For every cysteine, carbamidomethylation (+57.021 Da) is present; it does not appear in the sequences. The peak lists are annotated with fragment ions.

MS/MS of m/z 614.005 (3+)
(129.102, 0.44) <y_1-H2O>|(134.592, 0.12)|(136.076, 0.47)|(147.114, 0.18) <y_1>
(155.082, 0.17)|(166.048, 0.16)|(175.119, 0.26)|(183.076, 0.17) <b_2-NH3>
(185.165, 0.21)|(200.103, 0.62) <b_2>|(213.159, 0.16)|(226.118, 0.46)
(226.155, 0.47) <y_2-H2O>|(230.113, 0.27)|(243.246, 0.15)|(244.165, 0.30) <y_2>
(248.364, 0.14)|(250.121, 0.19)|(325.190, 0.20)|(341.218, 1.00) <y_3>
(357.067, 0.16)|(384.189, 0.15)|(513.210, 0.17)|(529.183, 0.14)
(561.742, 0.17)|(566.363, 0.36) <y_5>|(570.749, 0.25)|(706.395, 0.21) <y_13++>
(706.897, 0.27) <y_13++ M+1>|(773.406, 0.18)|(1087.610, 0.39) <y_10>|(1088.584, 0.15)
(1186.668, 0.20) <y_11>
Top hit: AQTQPQVSSFSLPKPPK (99%)
Formula: C83H134N22O25 | Calculated monoisotopic mass: 1838.9890 Da | Bonds covered: 8 of 16 | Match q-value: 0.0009 | Protein match: Protein transport protein SEC31 (ASPBRDRAFT_39048, A0A1L9UYA8) | Species: Aspergillus brasiliensis | Observed mass: 1838.993 Da | Order not shown by the fragments: A1-Q2, T3-Q4, P5-Q6, S8-L12, P13-K14

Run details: The origin of the sample is Aspergillus brasiliensis CBS 101740. The sample: strain: CBS 101740; material: conidia; treatment: untreated control; dose: 0 J/cm2. Digestion was done with trypsin. The data come from Q Exactive HF.